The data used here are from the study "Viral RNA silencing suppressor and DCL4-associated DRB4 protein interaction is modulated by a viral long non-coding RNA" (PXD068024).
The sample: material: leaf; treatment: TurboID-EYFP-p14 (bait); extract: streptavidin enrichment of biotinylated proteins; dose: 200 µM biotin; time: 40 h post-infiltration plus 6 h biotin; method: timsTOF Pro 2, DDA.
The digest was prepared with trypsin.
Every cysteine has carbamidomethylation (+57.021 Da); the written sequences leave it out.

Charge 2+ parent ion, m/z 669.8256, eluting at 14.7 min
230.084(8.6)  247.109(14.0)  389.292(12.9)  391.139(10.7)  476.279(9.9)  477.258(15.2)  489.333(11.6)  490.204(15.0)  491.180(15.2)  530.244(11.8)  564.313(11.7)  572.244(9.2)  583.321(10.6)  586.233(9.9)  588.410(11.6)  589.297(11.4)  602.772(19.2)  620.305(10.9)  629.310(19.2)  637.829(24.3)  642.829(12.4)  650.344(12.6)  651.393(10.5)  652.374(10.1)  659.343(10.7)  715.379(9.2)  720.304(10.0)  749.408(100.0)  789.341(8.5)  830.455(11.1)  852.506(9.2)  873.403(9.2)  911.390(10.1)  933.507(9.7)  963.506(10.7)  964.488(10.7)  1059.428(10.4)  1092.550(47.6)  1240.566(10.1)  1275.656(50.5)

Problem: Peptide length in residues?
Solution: Residue count: 12.

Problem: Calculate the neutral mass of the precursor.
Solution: Neutral mass = 2 × (m/z − 1.00728) = 1337.637 Da.

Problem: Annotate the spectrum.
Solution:
- 476.279: y4
- 650.344: y6 +SS
- 749.408: y7 +V
- 963.506: y9 +DV
- 1092.550: y10 +E
- 620.305: y11^2+ +M(ox)
- 247.109: b2 +VM(ox)
- 491.180: b4 +ED
- 830.455: y8-18
- 572.244: b5-18
- 637.829: parent-64^2+

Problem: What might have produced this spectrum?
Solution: VM(ox)EDVVSSTDLK
Certainty: confident

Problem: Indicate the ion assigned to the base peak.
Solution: m/z 749.408 is assigned as y7, that is, the last 7 residues (VSSTDLK), charge 1+.

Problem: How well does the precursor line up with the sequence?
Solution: A theoretical m/z of 669.8265 puts the error at -1.3 ppm.

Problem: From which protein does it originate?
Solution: acetyl-CoA carboxytransferase (LOC104214324, A0A1U7V210, Nicotiana sylvestris), residues 657 to 668 (not unique: other genes encoding it, 1).